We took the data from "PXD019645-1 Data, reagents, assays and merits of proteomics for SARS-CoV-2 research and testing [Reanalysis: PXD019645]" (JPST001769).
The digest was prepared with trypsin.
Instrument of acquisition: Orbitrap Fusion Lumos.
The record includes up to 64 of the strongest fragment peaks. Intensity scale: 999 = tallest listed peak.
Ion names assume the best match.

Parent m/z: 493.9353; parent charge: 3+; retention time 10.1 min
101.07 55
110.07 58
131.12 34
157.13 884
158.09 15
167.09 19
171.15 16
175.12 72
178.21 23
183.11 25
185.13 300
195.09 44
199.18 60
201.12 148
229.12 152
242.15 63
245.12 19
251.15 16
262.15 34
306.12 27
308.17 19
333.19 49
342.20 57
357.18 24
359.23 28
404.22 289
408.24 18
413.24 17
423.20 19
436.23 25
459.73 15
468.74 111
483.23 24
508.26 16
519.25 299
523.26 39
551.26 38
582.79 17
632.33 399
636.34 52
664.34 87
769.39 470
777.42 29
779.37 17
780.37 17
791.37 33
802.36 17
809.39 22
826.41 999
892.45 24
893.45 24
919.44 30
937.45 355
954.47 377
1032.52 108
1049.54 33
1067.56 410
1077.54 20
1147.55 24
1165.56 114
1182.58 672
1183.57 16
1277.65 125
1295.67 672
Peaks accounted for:
| m/z | ion |
|---|---|
| 175.12 | y1 +R |
| 262.15 | y2 +S |
| 333.19 | y3 +A |
| 404.22 | y4 +A |
| 519.25 | y5 +D |
| 632.33 | y6 +L |
| 769.39 | y7 +H |
| 826.41 | y8 +G |
| 954.47 | y9 +Q |
| 1067.56 | y10 +L |
| 1182.58 | y11 +D |
| 1295.67 | y12 +L |
| 185.13 | b2 +AL |
| 413.24 | b4 +LD |
| 158.09 | y1-NH3 |
| 245.12 | y2-NH3 |
| 809.39 | y8-NH3 |
| 937.45 | y9-NH3 |
| 468.74 | y9-H2O²⁺ |
| 1049.54 | y10-H2O |
| 1165.56 | y11-NH3 |
| 582.79 | y11-H2O²⁺ |
| 1277.65 | y12-H2O |
| 157.13 | a2 |
| 167.09 | int. GH-CO |
| 195.09 | int. GH |
| 201.12 | int. LD-CO |
| 229.12 | int. LD |
| 242.15 | int. LQ |
| 251.15 | int. HL |
| 308.17 | int. GHL |
| 342.20 | int. LLD |
| 357.18 | int. DLQ |
| 423.20 | int. GHLD |
| 436.23 | int. LQGH |
| 101.07 | Q immonium |
| 110.07 | H immonium |
Interpretation: ALLDLQGHLDAASR (99%)
Modified residues: none | Monoisotopic mass: 1478.7841 Da | Intensity explained: 90% | Bond coverage: 12 of 13 | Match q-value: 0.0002 | Measured neutral mass: 1478.784 Da | Residues whose order the peaks leave open: A1-L2